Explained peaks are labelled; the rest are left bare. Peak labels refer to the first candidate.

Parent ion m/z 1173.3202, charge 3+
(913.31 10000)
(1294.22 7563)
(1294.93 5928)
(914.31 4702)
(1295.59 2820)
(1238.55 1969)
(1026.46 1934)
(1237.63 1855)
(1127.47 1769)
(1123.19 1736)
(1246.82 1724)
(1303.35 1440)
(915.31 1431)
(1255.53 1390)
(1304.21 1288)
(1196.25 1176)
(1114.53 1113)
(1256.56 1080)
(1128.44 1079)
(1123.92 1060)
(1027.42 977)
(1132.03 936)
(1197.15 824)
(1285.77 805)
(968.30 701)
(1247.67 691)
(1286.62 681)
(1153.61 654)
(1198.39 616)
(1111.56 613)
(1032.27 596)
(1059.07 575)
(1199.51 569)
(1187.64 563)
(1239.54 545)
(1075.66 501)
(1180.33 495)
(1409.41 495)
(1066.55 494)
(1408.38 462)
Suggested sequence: no peptide assigned
Precursor neutral mass: 3516.939 Da

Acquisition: The sample: material: liver. The digestion used trypsin. Fragmentation | CID. Fragment masses are of low resolution, good to about 0.5 m/z.